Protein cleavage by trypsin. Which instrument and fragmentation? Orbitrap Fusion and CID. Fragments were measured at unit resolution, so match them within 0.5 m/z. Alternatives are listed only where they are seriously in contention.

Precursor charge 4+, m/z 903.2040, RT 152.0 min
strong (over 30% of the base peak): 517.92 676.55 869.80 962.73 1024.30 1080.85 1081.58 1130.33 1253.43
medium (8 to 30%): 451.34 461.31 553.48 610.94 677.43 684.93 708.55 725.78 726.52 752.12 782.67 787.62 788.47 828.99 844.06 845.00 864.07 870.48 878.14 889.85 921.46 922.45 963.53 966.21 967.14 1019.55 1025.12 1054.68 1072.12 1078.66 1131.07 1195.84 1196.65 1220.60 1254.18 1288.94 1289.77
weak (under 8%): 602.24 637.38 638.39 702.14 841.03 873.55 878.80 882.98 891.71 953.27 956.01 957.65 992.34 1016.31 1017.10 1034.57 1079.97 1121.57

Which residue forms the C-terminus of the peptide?
It is arginine (R).

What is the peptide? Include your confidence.
* [TMTpro]-ASTLDEIADMVLDNMIASGQLDESIRENVR - near certain, 99%

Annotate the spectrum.
873.55: y(7)
708.55: y(12)^2
752.12: y(13)^2
787.62: y(14)^2
844.06: y(15)^2
1024.30: y(18)^2
1080.85: y(19)^2
1130.33: y(20)^2
1195.84: y(21)^2
1253.43: y(22)^2
1288.94: y(23)^2
921.46: b(6)
1034.57: b(7)
517.92: b(7)^2
1220.60: b(9)
676.55: b(10)^2
962.73: b(15)^2
1054.68: b(17)^2
957.65: y(17)-H2O^2
922.45: b(6) isotope